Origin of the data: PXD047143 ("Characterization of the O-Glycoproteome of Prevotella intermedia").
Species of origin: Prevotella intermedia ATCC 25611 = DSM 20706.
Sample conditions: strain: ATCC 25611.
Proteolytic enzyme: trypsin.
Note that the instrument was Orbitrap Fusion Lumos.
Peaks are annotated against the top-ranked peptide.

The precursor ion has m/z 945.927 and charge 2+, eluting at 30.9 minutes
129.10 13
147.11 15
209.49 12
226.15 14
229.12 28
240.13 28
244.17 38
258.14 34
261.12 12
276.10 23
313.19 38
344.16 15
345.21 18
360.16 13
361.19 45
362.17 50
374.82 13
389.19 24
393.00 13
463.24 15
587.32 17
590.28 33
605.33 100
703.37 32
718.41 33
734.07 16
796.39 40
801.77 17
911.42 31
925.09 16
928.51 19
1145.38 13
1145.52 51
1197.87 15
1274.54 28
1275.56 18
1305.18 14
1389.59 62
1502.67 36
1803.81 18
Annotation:
- y1+ +K, 147.11
- y6+, 796.39
- y7+ +D, 911.42
- y9+ +SF, 1145.52
- y10+ +E, 1274.54
- y11+ +D, 1389.59
- y12+ +I, 1502.67
- b3+ +ISG, 258.14
- b4+ +M, 389.19
- y1-H2O+, 129.10
- b3-H2O+, 240.13
- a4+, 361.19
- int SGM, 276.10
- int MID, 360.16
ID: ISGMIDESFDTEQM[Dioxidation]KK 0.85 or none of these 0.15
Modifications: dioxidation on M14; Chemical formula: C78H127N19O31S2; Monoisotopic mass: 1889.8387 Da; Cleavages seen: 8 of 15; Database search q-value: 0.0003